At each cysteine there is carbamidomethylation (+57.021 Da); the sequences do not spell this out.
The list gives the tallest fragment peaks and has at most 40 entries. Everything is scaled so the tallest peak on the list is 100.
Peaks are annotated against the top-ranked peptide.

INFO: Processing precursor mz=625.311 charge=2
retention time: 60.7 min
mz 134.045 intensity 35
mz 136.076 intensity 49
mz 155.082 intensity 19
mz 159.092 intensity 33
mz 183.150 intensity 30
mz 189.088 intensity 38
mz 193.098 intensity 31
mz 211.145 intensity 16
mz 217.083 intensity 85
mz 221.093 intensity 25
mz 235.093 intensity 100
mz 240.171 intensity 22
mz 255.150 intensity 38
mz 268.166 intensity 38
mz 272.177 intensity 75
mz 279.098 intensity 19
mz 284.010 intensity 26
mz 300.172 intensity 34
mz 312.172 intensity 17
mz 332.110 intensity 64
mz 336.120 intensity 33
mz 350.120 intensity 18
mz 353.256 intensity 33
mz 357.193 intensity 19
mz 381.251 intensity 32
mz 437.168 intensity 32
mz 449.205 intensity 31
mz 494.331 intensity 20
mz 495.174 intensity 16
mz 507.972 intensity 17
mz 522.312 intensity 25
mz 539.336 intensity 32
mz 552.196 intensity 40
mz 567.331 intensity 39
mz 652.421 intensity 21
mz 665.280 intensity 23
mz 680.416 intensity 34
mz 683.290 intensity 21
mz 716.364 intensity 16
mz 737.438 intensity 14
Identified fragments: y2 235.09, y2-H2O 217.08, a2 272.18, y3-H2O 332.11, Imm-Y 136.08, y5-H2O 552.20, b5 567.33, internal-LGP 268.17, y1 134.05, b2 300.17, b6 680.42, Imm-W 159.09, internal-GYD 336.12, a5 539.34, internal-LGPI 381.25, internal-GYDT 437.17, internal-GY-CO 193.10, internal-LGYD 449.21, internal-PI-CO 183.15, internal-GY 221.09, y6-H2O 665.28, y6 683.29, a6 652.42, internal-YD 279.10, b3 357.19, internal-GP 155.08, y3 350.12, y4-H2O 495.17, internal-PI 211.15, b7 737.44
Matches:
1) WLGPILGYDTD (prob. 99%)
PTMs: none; Monoisotopic mass: 1248.6027 Da; Bonds covered: 8 of 10; From protein: Methionine synthase (MTR, Q99707); Location: 1255-1265; Protein's organism: Homo sapiens; Neutral mass: 1248.607 Da; Order not fixed by the main ion series: W1-L2, P4-I5

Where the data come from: The sample derives from Homo sapiens. Fragmentation used: HCD.